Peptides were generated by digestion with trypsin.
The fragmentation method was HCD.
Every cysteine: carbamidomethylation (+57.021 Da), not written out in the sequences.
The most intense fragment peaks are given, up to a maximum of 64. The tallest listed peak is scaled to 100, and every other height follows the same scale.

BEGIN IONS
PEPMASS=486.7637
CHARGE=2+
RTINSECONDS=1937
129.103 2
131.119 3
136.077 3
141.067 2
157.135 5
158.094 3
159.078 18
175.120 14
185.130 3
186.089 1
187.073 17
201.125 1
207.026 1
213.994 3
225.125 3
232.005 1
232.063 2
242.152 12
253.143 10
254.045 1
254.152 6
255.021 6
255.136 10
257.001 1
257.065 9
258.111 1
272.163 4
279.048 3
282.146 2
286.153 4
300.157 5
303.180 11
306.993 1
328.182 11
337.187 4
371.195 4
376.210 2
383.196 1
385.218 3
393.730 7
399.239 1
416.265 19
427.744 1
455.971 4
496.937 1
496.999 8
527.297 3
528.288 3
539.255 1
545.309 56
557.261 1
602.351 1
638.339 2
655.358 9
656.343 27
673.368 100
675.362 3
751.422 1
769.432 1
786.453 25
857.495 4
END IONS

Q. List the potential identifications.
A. {"N(deam)AIQEIQR": 0.99}

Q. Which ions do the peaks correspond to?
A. int(AI-CO) 157.14; y1-NH3 158.09; a2 159.08; y1 175.12; int(AI) 185.13; b2 187.07; int(IQ) 242.15; int(QE) 258.11; a3 272.16; b3-H2O 282.15; y2-NH3 286.15; b3 300.16; y2 303.18; y5-H2O^2 328.18; y5^2 337.19; int(IQE) 371.20; y6-NH3^2 385.22; y6^2 393.73; y3-NH3 399.24; y3 416.27; y4-H2O 527.30; b5-H2O 539.26; y4 545.31; b5 557.26; y5-H2O 655.36; y5-NH3 656.34; y5 673.37; y6-NH3 769.43; y6 786.45; y7 857.50

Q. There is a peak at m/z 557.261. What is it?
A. m/z 557.261, ion b5, the first 5 residues (NAIQE), charge 1+.

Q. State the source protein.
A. Cullin-3 (CUL3, Q13618), residues 39 to 46.

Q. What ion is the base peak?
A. Ion y5 is the peak at m/z 673.368: the last 5 residues (QEIQR), charge 1+.

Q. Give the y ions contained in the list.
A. y1, y2, y3, y4, y5, y6 and y7.